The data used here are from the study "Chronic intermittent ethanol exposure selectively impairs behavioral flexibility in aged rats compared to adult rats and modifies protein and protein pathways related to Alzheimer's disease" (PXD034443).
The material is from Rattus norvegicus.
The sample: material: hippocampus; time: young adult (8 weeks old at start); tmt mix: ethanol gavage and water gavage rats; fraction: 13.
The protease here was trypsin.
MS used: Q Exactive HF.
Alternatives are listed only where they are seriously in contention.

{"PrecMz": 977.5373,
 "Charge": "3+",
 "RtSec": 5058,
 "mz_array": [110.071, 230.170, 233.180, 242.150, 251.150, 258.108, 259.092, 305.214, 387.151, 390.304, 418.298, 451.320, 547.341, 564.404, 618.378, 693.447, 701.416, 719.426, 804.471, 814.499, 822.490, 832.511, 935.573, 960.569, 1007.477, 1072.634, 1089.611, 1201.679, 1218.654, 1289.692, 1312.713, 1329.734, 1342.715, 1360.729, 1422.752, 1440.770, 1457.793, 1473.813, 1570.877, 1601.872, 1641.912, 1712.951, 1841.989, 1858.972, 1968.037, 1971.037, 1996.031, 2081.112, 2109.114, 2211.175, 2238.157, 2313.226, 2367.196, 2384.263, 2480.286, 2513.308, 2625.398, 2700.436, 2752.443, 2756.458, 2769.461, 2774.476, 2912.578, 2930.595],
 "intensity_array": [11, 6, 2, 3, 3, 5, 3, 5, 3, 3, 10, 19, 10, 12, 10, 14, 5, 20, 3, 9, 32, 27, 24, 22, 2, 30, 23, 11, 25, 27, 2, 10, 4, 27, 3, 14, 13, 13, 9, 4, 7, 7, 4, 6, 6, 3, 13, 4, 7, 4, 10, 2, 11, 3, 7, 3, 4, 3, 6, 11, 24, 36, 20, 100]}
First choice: [TMTpro]-LEATLQEEAAIQQEHLEELK[TMTpro] [0.99]
Elemental formula: C116[13C]14H214N28[15N]4O43
Share of listed intensity explained: 84%
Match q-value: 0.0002
Protein match: Mitochondrial proton/calcium exchanger protein (Letm1, Q5XIN6)
Organism: Rattus norvegicus
Explained peaks:
* 451.320 = y1
* 564.404 = y2
* 693.447 = y3
* 822.490 = y4
* 935.573 = y5
* 1072.634 = y6
* 1201.679 = y7
* 1329.734 = y8
* 1457.793 = y9
* 1570.877 = y10
* 1641.912 = y11
* 1712.951 = y12
* 1841.989 = y13
* 1971.037 = y14
* 2313.226 = y17
* 2384.263 = y18
* 2513.308 = y19
* 418.298 = b1
* 547.341 = b2
* 618.378 = b3
* 719.426 = b4
* 832.511 = b5
* 960.569 = b6
* 1089.611 = b7
* 1218.654 = b8
* 1289.692 = b9
* 1360.729 = b10
* 1473.813 = b11
* 1601.872 = b12
* 1858.972 = b14
* 1996.031 = b15
* 2109.114 = b16
* 2238.157 = b17
* 2367.196 = b18
* 2480.286 = b19
* 804.471 = y4-H2O
* 1312.713 = y8-NH3
* 1440.770 = y9-NH3
* 701.416 = b4-H2O
* 814.499 = b5-H2O
* 1342.715 = b10-H2O
* 390.304 = a1
* 1968.037 = a15
* 2081.112 = a16
* 2930.595 = parent
* 242.150 = internal LQ
* 251.150 = internal HL
* 258.108 = internal QE
* 259.092 = internal EE
* 387.151 = internal QEE
* 110.071 = imm. H
* 305.214 = cleaved tag